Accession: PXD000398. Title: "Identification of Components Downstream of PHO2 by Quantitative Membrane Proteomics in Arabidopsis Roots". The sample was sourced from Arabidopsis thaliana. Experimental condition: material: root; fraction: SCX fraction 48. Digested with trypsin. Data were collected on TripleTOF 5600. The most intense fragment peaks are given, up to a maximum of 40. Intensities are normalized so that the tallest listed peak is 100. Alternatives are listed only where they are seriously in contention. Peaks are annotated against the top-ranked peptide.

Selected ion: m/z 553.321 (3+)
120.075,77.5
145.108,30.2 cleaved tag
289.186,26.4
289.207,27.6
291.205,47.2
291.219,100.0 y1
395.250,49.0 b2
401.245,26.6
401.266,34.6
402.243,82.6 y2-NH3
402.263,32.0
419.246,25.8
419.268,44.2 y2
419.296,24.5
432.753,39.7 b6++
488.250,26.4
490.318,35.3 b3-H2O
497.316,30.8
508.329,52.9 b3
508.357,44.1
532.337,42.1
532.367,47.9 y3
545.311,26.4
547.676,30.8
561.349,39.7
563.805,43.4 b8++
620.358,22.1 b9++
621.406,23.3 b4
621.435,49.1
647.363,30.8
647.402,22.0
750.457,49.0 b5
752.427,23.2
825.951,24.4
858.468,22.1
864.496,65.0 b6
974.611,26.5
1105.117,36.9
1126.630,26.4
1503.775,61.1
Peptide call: (itraq4)-HLLLENFDLQK(itraq4)
Assignment confidence: very strong, 99%
Formula: C71[13C]6H124N18[15N]2O20
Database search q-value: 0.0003
Precursor neutral mass: 1656.941 Da
Order not fixed by the main ion series: H1-L2, F7-D8